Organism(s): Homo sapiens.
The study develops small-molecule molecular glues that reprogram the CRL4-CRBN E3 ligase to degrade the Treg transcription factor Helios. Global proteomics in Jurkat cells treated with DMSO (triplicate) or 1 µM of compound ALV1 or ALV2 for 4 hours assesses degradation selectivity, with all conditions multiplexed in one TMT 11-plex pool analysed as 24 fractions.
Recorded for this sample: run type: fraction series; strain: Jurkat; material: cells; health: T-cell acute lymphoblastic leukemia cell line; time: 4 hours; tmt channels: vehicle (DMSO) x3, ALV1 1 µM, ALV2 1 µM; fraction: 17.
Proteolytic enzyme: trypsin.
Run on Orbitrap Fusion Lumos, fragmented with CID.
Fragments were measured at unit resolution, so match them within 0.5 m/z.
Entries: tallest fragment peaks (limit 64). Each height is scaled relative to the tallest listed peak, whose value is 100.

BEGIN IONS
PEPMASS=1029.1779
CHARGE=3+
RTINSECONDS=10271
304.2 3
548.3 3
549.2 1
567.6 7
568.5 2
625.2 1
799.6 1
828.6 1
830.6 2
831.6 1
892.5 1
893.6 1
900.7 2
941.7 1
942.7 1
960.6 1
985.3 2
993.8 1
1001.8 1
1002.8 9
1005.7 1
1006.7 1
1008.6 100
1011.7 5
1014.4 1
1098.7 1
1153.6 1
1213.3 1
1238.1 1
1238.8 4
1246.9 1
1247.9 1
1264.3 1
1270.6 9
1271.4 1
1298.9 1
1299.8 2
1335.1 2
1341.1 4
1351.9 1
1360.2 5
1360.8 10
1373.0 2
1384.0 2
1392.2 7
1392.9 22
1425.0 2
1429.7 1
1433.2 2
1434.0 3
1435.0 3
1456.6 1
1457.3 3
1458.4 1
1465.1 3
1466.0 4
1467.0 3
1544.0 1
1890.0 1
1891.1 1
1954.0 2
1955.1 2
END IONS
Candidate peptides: {"[TMT6plex]-LMAAM[Oxidation]EIFTAQQQEDIK[TMT6plex]DEDER": 0.50, "[TMT6plex]-LM[Oxidation]AAMEIFTAQQQEDIK[TMT6plex]DEDER": 0.40}
Source protein: FAS-associated factor 1 (FAF1, Q9UNN5)
Assignments (top candidate): 304.2 -> y(2); 548.3 -> y(4); 567.6 -> y(7)^2; 1002.8 -> y(6)-H2O; 1360.8 -> y(9)-NH3; 549.2 -> y(4)+i